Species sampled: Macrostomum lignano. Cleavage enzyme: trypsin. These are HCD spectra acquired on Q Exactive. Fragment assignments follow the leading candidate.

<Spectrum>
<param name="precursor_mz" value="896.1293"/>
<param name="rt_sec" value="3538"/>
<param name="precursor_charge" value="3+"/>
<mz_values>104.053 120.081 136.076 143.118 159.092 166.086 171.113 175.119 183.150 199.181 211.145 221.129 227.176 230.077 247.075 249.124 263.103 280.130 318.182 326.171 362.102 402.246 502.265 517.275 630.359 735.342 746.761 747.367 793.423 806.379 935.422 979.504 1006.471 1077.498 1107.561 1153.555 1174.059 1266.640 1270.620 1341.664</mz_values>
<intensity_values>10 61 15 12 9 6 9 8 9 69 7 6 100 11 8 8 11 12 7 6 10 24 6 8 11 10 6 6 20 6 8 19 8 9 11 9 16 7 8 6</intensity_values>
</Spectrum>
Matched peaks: y(1) 175.119, y(3) 402.246, y(4) 517.275, y(5) 630.359, y(6) 793.423, y(7) 979.504, y(8) 1107.561, y(9) 1270.620, y(10) 1341.664, y(20)++ 1174.059, b(2) 227.176, a(2) 199.181, int(IP-CO) 183.150, int(IP) 211.145, int(DN) 230.077, int(PLD) 326.171, immonium Y 136.076, immonium W 159.092
Leading candidate: ILIPLDGSQHAEAAYQWYLDNIR
P(correct): 0.99
Modifications: none
Backbone bonds with an ion: 11 of 22
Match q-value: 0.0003